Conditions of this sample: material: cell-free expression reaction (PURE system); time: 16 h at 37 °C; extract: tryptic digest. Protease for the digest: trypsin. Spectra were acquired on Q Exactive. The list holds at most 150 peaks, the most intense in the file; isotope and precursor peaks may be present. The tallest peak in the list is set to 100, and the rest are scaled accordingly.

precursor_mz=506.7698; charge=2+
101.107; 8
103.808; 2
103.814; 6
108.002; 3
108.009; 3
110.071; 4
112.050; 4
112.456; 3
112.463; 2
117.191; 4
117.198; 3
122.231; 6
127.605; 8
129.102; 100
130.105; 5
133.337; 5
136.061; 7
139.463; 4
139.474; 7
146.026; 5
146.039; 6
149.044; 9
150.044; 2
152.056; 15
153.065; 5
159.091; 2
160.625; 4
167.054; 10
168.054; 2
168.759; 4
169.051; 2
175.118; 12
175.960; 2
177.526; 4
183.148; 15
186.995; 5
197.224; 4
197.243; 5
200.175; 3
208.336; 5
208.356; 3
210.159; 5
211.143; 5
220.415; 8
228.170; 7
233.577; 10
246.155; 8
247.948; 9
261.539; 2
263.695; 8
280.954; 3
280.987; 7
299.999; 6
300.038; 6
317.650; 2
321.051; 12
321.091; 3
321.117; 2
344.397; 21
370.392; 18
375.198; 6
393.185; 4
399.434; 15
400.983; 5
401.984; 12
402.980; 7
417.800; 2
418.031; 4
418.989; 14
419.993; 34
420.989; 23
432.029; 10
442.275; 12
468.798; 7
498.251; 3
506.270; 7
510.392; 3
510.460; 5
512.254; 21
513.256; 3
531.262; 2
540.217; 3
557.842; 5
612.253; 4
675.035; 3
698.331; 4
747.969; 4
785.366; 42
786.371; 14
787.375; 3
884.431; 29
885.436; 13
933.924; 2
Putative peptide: KVSWHEAR 99%
Modified residues: none; Molecular formula: C45H69N15O12; Bonds covered: 7 of 7; Protein match: Threonine--tRNA ligase (thrS, Q8XE27); Protein positions: 138-145; Order taken from the database: none
Fragment annotation: {"101.107": "a1", "110.071": "Imm-H", "159.091": "Imm-W", "175.118": "y1", "200.175": "a2", "210.159": "b2-H2O", "211.143": "b2-NH3", "228.170": "b2", "246.155": "y2", "375.198": "y3", "393.185": "y6^2", "498.251": "p-NH3^2", "512.254": "y4", "513.256": "y4 M+1", "540.217": "int. SWHE", "698.331": "y5", "785.366": "y6", "786.371": "y6 M+1", "787.375": "y6 M+2", "884.431": "y7", "885.436": "y7 M+1"}